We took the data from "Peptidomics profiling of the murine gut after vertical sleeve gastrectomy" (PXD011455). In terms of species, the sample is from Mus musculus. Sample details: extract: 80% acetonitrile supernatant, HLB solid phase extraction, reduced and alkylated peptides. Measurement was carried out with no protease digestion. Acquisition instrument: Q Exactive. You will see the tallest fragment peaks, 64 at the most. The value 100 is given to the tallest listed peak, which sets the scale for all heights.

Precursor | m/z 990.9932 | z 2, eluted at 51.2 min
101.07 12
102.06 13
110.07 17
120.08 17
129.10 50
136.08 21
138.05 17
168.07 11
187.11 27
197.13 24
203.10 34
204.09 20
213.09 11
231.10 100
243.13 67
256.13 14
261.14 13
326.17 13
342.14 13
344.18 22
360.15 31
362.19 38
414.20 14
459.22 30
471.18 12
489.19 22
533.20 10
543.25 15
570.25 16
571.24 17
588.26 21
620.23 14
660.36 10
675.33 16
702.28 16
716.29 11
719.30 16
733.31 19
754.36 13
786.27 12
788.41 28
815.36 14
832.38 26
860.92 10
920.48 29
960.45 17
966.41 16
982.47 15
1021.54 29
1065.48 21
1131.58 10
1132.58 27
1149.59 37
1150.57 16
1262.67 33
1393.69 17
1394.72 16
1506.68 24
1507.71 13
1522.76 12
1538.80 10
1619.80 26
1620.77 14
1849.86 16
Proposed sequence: VSSNAEMIQTSKTEITEL
Assignment confidence: confident
Modified residues: none; Molecular formula: C82H141N21O33S; Monoisotopic mass: 1979.9721 Da; Share of listed intensity explained: 61%; Backbone bonds with an ion: 10 of 17; From protein: Keratin, type I cytoskeletal 13 (Krt13, P08730); Position in protein: 299-316; Measured neutral mass: 1979.972 Da; Order not fixed by the main ion series: V1-S2, S3-A5, S11-I15
What each peak is:
* 231.10 = internal TE
* 243.13 = y2-H2O
* 362.19 = y3
* 1149.59 = y10
* 203.10 = internal TE-CO
* 1262.67 = y11
* 360.15 = internal SSNA
* 459.22 = b5
* 1021.54 = y9
* 920.48 = y8
* 788.41 = y14-H2O^2
* 1132.58 = y10-NH3
* 187.11 = b2
* 1619.80 = b15
* 832.38 = b8
* 344.18 = y3-H2O
* 588.26 = b6
* 960.45 = b9
* 571.24 = b6-NH3
* 570.25 = b6-H2O
* 719.30 = b7
* 702.28 = b7-NH3
* 1849.86 = b17
* 982.47 = parent-NH3^2
* 815.36 = b8-NH3
* 256.13 = b3-H2O
* 261.14 = y2
* 102.06 = imm E
* 1522.76 = y13
* 101.07 = imm Q
* 213.09 = internal TE-H2O
* 860.92 = b16^2
* 1131.58 = y10-H2O